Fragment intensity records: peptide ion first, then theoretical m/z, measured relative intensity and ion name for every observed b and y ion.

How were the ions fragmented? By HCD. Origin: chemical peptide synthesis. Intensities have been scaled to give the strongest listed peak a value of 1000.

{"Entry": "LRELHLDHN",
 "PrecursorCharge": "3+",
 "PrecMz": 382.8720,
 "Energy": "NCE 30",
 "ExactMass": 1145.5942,
 "data": {"133.061": [1000, "y1"],"200.121": [20, "b3^2"],"270.120": [470, "y2"],"270.192": [210, "b2"],"318.148": [310, "y5^2"],"325.193": [570, "b5^2"],"374.690": [100, "y6^2"],"381.735": [60, "b6^2"],"385.147": [360, "y3"],"399.235": [920, "b3"],"439.248": [980, "b7^2"],"498.231": [520, "y4"],"507.778": [370, "b8^2"],"512.319": [970, "b4"],"635.290": [60, "y5"],"649.378": [430, "b5"],"762.462": [140, "b6"],"877.489": [600, "b7"]}}

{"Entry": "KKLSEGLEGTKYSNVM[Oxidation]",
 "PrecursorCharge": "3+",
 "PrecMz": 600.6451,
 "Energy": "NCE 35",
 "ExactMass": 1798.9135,
 "data": {"129.102": [430, "b2^2"],"166.053": [1000, "y1"],"257.197": [60, "b2"],"265.122": [150, "y2"],"370.281": [60, "b3"],"378.734": [20, "b7^2"],"443.256": [10, "b8^2"],"457.313": [20, "b4"],"586.356": [70, "b5"],"643.377": [80, "b6"],"667.869": [40, "b12^2"],"711.385": [40, "b13^2"],"756.461": [80, "b7"],"768.407": [130, "b14^2"],"817.941": [60, "b15^2"],"885.504": [50, "b8"],"915.424": [50, "y8"],"942.525": [20, "b9"],"1043.573": [40, "b10"],"1171.668": [20, "b11"]}}

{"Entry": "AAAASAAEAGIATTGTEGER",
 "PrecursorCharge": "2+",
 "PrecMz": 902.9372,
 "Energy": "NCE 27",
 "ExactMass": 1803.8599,
 "data": {"143.081": [40, "b2"],"175.119": [40, "y1"],"214.119": [170, "b3"],"285.156": [110, "b4"],"304.162": [10, "y2"],"361.183": [100, "y3"],"372.188": [150, "b5"],"443.225": [220, "b6"],"490.226": [40, "y4"],"514.262": [140, "b7"],"591.273": [40, "y5"],"643.305": [260, "b8"],"648.295": [170, "y6"],"714.342": [150, "b9"],"749.342": [180, "y7"],"771.363": [190, "b10"],"850.390": [410, "y8"],"884.447": [110, "b11"],"921.427": [820, "y9"],"955.484": [60, "b12"],"1034.511": [220, "y10"],"1056.532": [10, "b13"],"1091.533": [1000, "y11"],"1162.570": [640, "y12"],"1291.612": [550, "y13"],"1362.650": [470, "y14"],"1433.687": [200, "y15"],"1520.719": [190, "y16"],"1591.756": [20, "y17"]}}

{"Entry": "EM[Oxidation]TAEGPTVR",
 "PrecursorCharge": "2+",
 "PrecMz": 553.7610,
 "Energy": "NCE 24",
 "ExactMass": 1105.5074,
 "data": {"175.119": [100, "y1"],"274.187": [40, "y2"],"277.085": [170, "b2"],"378.133": [50, "b3"],"415.722": [90, "y8^2"],"449.170": [40, "b4"],"472.288": [230, "y4"],"529.309": [1000, "y5"],"578.213": [30, "b5"],"658.352": [620, "y6"],"729.389": [250, "y7"],"830.437": [470, "y8"]}}

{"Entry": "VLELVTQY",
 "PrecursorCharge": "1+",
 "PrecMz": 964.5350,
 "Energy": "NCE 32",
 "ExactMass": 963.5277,
 "data": {"182.081": [10, "y1"],"213.160": [460, "b2"],"310.140": [80, "y2"],"342.202": [1000, "b3"],"411.187": [90, "y3"],"455.286": [530, "b4"],"554.355": [90, "b5"],"655.403": [30, "b6"]}}

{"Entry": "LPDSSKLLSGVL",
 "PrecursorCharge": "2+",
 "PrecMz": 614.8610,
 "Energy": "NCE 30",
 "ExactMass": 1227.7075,
 "data": {"132.102": [240, "y1"],"211.144": [160, "b2"],"231.170": [130, "y2"],"326.171": [50, "b3"],"375.224": [50, "y4"],"413.203": [40, "b4"],"488.308": [50, "y5"],"499.779": [80, "b10^2"],"549.314": [290, "b11^2"],"558.319": [1000, "y11^2"],"628.330": [110, "b6"],"741.414": [160, "b7"],"816.519": [40, "y8"],"854.498": [150, "b8"],"903.551": [120, "y9"],"941.530": [70, "b9"],"998.552": [230, "b10"],"1018.578": [250, "y10"],"1097.620": [130, "b11"],"1115.631": [130, "y11"]}}

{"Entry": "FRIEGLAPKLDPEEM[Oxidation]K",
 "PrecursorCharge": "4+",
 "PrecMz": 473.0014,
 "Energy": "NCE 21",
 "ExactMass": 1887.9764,
 "data": {"273.655": [60, "b4^2"],"294.148": [40, "y2"],"302.166": [30, "b5^2"],"304.177": [30, "b2"],"325.147": [140, "y5^2"],"358.708": [80, "b6^2"],"368.186": [80, "y9^3"],"391.866": [50, "y10^3"],"394.227": [120, "b7^2"],"414.240": [20, "b11^3"],"417.261": [30, "b3"],"423.191": [90, "y3"],"429.560": [10, "y11^3"],"503.250": [30, "y8^2"],"546.303": [70, "b4"],"551.776": [1000, "y9^2"],"563.343": [20, "b10^2"],"581.310": [20, "y15^3"],"581.631": [20, "b15^3"],"587.295": [520, "y10^2"],"603.325": [270, "b5"],"620.856": [270, "b11^2"],"643.837": [30, "y11^2"],"649.286": [130, "y5"],"669.382": [50, "b12^2"],"672.347": [120, "y12^2"],"716.409": [310, "b6"],"733.904": [20, "b13^2"],"764.313": [20, "y6"],"787.446": [60, "b7"],"877.397": [30, "y7"]}}